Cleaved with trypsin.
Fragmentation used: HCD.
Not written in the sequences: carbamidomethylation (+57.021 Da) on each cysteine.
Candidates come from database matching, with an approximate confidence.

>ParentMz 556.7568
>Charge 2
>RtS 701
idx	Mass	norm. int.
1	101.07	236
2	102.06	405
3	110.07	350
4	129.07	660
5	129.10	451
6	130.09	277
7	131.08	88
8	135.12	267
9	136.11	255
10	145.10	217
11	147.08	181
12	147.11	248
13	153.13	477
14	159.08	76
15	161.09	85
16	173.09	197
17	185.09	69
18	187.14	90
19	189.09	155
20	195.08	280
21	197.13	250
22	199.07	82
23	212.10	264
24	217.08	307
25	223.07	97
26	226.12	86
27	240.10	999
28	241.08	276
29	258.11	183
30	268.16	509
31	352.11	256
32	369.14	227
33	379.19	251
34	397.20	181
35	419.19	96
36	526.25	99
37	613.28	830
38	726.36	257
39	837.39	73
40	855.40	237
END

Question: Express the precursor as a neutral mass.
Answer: Evaluating 2 × (m/z − 1.00728) gives 1111.499 Da.

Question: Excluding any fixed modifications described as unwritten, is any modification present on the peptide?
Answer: Yes, it has a heavy SILAC label on K9.

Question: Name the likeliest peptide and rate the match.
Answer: EQELSEEDK[+6.0201]
Chance of being right: 99%

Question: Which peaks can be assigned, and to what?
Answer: imm. Q (101.07), a1 (102.06), y1-H2O (135.12), y1-NH3 (136.11), y1 (153.13), internal SE-CO (189.09), internal SE-H2O (199.07), internal SE (217.08), b2-H2O (240.10), b2-NH3 (241.08), b2 (258.11), y2 (268.16), b3-H2O (369.14), y3-H2O (379.19), y3 (397.20), y4 (526.25), y5 (613.28), y6 (726.36), y7-H2O (837.39), y7 (855.40)

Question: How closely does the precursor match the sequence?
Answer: We calculate m/z 556.7561, so the error is +1.3 ppm.

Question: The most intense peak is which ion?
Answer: The peak at m/z 240.10 comes from b2-H2O, that is, the first 2 residues (EQ), charge 1+ after loss of water.

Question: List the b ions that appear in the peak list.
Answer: b2.